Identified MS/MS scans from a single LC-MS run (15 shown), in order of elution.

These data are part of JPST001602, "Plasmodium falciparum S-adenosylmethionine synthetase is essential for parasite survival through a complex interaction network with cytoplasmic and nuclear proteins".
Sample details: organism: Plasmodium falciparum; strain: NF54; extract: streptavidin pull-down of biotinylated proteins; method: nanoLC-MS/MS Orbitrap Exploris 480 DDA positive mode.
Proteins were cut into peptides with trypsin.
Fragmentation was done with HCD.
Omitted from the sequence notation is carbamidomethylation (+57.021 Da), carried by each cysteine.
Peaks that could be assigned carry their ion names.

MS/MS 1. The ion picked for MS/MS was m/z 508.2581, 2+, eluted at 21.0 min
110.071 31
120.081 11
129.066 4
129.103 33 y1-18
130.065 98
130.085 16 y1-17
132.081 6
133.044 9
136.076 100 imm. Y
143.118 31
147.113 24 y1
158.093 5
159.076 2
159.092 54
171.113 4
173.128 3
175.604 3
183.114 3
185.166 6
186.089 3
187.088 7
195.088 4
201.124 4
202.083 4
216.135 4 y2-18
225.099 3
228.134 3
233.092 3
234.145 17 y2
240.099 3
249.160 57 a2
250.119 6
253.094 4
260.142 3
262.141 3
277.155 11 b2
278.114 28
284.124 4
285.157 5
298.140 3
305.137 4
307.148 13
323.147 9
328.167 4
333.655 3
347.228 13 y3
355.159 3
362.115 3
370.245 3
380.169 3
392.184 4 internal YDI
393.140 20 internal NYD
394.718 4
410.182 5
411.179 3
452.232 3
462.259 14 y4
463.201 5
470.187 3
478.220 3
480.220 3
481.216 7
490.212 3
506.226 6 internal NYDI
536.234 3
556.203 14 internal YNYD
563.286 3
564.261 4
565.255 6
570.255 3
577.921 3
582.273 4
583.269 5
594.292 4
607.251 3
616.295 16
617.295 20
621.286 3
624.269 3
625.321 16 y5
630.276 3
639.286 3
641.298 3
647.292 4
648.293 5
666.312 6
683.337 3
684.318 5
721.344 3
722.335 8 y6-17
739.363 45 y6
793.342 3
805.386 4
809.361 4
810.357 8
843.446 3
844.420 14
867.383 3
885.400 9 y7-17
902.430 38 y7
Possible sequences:
* IYNYDISK (confidence 0.99)

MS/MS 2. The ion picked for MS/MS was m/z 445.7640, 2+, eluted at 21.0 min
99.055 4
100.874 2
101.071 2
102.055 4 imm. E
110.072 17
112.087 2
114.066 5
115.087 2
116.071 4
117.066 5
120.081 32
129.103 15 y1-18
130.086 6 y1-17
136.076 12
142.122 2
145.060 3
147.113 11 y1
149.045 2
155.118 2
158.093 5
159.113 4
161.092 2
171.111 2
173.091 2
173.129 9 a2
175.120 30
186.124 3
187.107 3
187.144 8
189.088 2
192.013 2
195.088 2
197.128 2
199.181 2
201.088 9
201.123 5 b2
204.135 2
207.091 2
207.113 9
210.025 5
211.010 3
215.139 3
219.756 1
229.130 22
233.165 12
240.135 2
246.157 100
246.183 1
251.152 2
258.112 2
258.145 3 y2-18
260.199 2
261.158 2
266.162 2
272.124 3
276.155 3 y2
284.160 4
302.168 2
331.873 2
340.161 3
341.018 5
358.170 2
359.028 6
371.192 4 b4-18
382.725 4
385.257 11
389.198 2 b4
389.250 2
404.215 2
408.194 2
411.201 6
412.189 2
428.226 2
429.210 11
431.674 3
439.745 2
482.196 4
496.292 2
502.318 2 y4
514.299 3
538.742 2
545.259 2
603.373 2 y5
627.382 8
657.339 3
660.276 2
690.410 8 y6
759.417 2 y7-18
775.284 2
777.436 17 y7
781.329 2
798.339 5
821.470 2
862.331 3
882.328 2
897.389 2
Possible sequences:
* ISSTLIEK (confidence 0.90)

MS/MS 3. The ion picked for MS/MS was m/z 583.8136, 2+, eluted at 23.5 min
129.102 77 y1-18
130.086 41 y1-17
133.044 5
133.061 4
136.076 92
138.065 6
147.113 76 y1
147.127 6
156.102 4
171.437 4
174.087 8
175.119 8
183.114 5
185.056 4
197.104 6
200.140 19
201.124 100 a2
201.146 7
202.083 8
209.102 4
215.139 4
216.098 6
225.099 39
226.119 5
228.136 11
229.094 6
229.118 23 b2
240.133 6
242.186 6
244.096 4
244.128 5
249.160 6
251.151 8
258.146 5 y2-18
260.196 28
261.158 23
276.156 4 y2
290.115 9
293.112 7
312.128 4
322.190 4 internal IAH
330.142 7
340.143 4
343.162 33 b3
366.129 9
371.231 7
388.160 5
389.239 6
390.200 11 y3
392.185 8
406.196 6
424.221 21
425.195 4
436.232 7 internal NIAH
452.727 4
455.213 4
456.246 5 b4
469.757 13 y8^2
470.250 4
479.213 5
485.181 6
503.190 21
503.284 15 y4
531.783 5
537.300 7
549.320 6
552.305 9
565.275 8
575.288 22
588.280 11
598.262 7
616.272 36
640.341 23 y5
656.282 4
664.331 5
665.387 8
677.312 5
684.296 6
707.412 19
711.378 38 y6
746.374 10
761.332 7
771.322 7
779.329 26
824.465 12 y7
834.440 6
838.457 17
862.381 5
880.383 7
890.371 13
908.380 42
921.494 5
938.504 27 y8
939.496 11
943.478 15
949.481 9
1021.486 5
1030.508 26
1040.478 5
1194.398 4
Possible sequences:
* DINIAHLNEK (confidence 0.99)

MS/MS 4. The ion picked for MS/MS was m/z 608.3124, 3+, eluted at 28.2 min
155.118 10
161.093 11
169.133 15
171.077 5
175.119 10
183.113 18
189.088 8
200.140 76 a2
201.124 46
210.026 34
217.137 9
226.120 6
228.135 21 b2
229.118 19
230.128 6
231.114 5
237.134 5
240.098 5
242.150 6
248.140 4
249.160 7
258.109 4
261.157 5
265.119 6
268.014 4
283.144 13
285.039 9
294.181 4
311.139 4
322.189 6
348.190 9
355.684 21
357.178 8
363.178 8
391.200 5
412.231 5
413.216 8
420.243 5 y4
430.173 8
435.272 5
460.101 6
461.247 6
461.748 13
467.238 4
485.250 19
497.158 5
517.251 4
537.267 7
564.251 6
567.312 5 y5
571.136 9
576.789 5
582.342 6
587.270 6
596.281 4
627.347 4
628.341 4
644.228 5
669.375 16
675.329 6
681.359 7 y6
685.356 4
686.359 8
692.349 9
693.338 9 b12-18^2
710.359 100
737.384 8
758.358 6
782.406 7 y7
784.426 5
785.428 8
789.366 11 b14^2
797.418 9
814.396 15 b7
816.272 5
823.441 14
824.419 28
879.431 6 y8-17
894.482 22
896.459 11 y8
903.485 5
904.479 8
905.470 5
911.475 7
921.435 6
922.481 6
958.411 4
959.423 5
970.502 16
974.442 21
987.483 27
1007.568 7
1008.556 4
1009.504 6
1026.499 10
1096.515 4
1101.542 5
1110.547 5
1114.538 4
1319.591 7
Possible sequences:
* NIDKDLDINTNFSSVK (confidence 0.99)

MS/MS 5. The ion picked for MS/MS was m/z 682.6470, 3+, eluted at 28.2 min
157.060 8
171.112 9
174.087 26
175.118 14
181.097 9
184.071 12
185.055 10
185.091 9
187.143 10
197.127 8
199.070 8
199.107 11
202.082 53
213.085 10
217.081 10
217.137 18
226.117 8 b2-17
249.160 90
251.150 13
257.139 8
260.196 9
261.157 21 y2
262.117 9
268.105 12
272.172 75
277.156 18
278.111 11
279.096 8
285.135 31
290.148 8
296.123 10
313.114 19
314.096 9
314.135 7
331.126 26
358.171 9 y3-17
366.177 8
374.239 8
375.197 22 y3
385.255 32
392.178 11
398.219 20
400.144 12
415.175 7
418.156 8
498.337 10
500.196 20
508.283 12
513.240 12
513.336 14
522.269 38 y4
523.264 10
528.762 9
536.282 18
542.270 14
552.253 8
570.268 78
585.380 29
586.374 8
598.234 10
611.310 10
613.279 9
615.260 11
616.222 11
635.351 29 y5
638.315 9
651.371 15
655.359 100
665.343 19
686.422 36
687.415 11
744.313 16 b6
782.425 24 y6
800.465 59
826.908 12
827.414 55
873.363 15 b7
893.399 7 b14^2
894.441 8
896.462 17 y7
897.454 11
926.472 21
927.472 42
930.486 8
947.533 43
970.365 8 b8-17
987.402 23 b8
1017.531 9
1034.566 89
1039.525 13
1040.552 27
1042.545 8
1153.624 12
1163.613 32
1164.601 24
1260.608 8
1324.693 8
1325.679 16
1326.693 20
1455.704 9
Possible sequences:
* KNEENEENYNFLFNNK (confidence 0.90)

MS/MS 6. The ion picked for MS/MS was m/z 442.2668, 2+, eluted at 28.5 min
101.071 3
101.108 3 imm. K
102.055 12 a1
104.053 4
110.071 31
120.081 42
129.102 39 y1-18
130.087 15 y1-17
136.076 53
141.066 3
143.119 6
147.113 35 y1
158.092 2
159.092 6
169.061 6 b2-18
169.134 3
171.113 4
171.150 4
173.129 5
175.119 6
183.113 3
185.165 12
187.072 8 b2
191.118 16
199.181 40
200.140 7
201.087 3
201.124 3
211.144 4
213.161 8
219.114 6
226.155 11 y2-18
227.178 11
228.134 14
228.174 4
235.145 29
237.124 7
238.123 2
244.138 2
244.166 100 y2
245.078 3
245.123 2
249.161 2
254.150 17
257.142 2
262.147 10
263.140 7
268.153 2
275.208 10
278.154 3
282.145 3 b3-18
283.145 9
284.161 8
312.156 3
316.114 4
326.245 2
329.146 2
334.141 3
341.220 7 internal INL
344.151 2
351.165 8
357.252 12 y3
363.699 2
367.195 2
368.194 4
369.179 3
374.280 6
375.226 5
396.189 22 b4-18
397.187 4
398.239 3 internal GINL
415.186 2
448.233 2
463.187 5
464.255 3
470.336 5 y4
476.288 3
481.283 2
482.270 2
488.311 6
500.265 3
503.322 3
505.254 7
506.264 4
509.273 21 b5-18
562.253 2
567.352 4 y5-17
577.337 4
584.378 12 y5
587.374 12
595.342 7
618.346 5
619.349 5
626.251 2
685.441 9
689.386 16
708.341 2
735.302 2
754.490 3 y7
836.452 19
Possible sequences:
* EGINLIPK (confidence 0.99)
Likely also present: IIVYFADEVKK (3+, m/z 442.26): b2 227.178, y2 275.208, b3 326.245, y3 374.280, y4 503.322, y5 618.346, y6 689.386, y7 836.452

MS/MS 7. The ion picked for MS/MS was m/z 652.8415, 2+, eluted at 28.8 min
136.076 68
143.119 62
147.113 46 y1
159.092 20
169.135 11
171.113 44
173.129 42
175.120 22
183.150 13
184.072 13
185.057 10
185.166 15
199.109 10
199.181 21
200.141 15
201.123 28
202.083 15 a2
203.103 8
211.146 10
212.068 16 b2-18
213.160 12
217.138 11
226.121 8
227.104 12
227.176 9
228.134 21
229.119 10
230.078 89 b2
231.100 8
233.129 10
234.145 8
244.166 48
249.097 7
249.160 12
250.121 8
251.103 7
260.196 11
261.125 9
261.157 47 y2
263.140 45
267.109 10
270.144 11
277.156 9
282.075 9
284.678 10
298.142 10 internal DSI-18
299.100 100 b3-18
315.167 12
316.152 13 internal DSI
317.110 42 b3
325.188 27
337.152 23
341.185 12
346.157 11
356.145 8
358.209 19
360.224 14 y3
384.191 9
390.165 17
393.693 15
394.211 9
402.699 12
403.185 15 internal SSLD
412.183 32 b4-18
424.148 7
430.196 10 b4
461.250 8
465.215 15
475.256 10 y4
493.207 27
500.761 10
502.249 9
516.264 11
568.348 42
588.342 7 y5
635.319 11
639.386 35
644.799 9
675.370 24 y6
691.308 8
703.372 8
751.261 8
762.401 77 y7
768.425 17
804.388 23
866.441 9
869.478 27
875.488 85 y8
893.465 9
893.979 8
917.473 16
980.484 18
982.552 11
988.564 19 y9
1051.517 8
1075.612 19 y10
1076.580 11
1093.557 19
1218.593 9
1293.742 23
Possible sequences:
* NDSIISSLDVNK (confidence 0.99)
Likely also present: VAPEEHPTLLTEAPLNPK (3+, m/z 652.69): b2 171.113, y2 244.166, y3 358.209, y5 568.348, y6 639.386, y7 768.425, y8 869.478, y12 1293.742

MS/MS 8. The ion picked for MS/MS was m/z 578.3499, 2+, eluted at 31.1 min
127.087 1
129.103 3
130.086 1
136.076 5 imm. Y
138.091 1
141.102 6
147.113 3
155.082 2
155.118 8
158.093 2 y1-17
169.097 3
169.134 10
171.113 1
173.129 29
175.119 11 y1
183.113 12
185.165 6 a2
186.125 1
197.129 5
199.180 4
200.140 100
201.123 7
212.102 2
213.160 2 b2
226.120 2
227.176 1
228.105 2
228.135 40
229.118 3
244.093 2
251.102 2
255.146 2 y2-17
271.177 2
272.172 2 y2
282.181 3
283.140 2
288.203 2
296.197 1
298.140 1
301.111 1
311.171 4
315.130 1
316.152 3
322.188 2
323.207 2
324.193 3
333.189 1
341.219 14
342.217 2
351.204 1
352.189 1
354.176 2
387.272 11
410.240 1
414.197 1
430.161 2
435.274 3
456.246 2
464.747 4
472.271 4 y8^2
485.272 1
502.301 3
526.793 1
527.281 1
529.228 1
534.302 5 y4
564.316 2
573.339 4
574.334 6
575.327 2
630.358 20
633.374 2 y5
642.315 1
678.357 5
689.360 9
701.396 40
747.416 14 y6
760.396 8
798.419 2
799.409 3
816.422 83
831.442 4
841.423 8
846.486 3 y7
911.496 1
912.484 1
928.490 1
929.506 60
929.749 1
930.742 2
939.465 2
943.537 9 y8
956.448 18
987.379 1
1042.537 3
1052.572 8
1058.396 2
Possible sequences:
* LVPVNVYVPR (confidence 0.90)
Likely also present: NLIDAGADVLR (2+, m/z 578.82): b2 228.135, y2 288.203, b3 341.219, y3 387.272, b4 456.246, y4 502.301, b5 527.281, y5 573.339, y6 630.358, y7 701.396, y8 816.422, y9 929.506

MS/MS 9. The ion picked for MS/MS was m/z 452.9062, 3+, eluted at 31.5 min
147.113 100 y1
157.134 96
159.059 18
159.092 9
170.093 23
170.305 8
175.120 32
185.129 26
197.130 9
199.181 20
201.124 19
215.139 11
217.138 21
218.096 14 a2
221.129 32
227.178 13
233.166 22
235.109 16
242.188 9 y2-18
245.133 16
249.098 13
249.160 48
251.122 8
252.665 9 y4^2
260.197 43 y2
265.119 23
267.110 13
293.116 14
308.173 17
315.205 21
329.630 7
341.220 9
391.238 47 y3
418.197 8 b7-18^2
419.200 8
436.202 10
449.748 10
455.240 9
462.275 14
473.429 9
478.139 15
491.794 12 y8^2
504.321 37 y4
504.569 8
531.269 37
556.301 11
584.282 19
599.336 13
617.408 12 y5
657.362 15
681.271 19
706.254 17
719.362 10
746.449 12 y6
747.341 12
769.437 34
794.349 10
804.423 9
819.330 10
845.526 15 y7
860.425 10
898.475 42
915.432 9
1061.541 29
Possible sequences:
* NMEHVELIMLK (confidence 0.99)
Likely also present: ALIYEGLHFPAK (3+, m/z 453.59): b2 185.129, y3 315.205, y4 462.275, y5 599.336, y7 769.437, y8 898.475, y9 1061.541

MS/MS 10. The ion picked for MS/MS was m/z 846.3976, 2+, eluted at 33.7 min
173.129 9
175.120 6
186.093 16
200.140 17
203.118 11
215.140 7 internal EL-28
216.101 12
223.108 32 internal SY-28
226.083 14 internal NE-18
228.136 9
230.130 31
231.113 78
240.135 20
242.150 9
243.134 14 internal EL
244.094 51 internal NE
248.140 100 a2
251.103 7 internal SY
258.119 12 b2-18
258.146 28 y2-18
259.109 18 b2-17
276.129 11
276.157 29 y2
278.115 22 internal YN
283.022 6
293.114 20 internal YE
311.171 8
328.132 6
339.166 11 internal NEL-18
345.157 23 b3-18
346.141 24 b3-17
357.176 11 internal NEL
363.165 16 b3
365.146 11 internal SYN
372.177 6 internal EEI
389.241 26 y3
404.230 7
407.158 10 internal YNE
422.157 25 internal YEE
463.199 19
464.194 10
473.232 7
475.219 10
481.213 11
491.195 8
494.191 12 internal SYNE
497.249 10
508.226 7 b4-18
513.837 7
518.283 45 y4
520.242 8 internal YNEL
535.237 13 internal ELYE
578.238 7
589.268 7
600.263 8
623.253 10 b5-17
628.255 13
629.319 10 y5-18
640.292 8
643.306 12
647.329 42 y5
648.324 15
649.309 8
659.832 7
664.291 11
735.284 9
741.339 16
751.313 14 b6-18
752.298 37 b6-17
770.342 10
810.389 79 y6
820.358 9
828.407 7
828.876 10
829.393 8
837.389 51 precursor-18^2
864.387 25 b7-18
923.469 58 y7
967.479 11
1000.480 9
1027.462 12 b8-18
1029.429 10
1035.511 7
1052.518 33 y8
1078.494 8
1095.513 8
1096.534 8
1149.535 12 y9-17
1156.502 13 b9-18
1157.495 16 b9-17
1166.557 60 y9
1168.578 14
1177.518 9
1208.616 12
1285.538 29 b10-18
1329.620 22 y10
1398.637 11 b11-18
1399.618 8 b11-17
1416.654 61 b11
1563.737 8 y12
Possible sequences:
* QFSYNELYEEIEK (confidence 0.99)

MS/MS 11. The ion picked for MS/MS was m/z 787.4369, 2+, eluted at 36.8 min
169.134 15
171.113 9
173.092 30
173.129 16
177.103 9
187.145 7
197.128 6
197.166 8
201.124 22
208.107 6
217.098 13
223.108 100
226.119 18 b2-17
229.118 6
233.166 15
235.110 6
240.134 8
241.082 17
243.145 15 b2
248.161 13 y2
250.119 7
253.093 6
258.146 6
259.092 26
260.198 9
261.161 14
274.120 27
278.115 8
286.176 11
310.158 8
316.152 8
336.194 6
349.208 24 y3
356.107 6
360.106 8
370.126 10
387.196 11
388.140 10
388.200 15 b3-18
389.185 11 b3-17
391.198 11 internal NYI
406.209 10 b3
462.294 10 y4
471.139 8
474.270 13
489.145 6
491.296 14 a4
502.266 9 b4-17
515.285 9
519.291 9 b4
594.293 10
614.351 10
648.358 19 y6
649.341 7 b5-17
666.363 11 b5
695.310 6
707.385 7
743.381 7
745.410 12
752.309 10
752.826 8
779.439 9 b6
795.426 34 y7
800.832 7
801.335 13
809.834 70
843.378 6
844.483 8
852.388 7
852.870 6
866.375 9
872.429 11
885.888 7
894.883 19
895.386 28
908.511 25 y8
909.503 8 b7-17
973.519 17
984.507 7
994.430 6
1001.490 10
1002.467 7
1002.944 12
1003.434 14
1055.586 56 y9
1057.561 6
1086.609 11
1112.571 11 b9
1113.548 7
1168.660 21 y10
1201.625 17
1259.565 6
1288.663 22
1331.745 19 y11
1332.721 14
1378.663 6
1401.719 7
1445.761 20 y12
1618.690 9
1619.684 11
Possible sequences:
* KNYIFIFGEITTK (confidence 0.99)
Likely also present: TALSDIEVNLEEIK (2+, m/z 787.42): b2 173.092, y2 260.198, b3 286.176, y6 745.410, y7 844.483, y8 973.519, y9 1086.609, y10 1201.625, y11 1288.663

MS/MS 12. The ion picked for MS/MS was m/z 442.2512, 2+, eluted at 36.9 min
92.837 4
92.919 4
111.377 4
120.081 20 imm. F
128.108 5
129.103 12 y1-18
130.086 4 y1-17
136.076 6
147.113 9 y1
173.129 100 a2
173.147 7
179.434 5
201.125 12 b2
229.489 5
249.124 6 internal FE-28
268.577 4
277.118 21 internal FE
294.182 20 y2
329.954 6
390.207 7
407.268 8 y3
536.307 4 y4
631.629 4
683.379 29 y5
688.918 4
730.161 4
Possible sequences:
* SLFELFK (confidence 0.90)
* SIFEIFK (confidence 0.05)
I/L variants: identical fragment masses.

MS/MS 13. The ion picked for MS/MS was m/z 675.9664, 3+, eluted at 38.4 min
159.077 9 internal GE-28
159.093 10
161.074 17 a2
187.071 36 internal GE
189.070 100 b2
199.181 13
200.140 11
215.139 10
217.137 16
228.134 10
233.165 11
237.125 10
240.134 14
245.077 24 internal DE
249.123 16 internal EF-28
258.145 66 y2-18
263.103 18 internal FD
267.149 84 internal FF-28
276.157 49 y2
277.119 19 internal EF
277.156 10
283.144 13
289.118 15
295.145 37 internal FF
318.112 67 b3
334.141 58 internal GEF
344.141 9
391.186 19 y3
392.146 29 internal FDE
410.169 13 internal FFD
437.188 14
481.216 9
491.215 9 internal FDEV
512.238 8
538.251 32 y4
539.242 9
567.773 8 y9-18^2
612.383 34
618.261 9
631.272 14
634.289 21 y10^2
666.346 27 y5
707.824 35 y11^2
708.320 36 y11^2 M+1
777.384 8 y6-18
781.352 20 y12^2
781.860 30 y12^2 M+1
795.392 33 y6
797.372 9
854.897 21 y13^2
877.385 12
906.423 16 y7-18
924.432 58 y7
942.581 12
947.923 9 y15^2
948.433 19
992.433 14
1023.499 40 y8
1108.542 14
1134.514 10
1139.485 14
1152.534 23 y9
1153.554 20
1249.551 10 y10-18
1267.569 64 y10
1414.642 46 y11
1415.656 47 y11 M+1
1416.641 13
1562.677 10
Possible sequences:
* MGEFFFDEVEEKFDEK (confidence 0.99)

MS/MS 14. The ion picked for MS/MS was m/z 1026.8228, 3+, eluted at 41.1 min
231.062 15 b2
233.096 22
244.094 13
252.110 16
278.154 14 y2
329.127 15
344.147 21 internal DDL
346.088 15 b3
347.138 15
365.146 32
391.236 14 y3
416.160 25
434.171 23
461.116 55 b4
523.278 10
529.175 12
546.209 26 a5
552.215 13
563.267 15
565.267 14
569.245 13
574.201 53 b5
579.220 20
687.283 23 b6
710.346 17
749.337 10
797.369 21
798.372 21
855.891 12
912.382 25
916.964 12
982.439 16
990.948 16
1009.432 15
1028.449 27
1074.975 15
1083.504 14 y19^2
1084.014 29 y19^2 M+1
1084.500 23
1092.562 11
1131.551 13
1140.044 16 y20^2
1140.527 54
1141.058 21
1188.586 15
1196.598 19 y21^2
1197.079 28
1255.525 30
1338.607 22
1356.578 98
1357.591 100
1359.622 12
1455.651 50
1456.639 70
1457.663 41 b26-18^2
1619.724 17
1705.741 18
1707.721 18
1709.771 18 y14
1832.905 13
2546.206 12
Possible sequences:
* DDDDLIILSVNGVDVHNNSCLSEYLMK (confidence 0.90)

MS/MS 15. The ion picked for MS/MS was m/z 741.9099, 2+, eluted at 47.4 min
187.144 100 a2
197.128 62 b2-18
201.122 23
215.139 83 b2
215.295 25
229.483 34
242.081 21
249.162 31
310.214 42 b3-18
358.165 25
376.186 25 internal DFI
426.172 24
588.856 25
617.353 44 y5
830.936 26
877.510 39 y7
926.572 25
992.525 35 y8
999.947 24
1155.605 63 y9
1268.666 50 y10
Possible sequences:
* ITLYDFIIDEIK (confidence 0.90)